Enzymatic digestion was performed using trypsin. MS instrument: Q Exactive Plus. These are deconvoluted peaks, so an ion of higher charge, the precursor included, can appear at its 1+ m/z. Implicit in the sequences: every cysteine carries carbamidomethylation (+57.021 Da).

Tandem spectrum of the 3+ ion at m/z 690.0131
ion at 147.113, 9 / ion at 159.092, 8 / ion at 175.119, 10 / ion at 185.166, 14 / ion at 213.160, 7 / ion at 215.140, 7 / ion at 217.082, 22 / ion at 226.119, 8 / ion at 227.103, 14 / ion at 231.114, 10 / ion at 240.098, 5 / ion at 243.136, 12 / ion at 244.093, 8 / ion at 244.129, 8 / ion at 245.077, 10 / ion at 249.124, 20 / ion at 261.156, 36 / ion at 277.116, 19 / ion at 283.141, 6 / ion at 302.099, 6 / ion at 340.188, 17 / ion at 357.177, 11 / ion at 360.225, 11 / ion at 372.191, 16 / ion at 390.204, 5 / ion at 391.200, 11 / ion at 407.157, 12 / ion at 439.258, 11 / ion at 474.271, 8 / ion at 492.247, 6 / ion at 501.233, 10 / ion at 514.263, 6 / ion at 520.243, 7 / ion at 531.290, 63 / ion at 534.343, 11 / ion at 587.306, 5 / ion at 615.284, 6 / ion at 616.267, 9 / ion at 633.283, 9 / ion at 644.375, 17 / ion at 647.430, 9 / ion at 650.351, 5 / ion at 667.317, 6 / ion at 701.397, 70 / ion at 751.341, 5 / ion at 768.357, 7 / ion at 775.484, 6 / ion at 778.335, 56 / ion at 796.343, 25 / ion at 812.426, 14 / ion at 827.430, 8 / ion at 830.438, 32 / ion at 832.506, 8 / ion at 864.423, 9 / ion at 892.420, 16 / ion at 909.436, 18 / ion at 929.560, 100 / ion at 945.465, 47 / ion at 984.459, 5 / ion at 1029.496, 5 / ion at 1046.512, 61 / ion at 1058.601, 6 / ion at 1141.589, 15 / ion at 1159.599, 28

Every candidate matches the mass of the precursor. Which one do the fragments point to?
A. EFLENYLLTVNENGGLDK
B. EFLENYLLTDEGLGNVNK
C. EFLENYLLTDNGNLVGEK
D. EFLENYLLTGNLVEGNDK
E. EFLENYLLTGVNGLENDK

B, that is, EFLENYLLTDEGLGNVNK. b and y ions that find a matching peak: 9 for A, 15 for B, 10 for C, 9 for D and 9 for E.

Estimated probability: 0.99
Fragment annotation: 701.397 = y7, 531.290 = y5, 1046.512 = y10, 778.335 = b6-H2O, 945.465 = y9, 261.156 = y2, 830.438 = y8, 1159.599 = y11, 217.082 = int(TD), 249.124 = a2, 277.116 = b2, 909.436 = b7, 644.375 = y6, 372.191 = b3-H2O, 1141.589 = y11-H2O, 812.426 = y8-H2O, 407.157 = int(ENY), 243.136 = int(LE), 360.225 = y3, 357.177 = int(LEN), 391.200 = int(NYL), 501.233 = b4-H2O, 245.077 = int(DE), 147.113 = y1, 633.283 = b5, 616.267 = b5-NH3, 244.093 = int(EN), 474.271 = y4, 244.129 = y2-NH3, 215.140 = int(LT), 520.243 = int(LENY), 302.099 = int(DEG), 514.263 = y5-NH3, 615.284 = b5-H2O, 1029.496 = y10-NH3, 390.204 = b3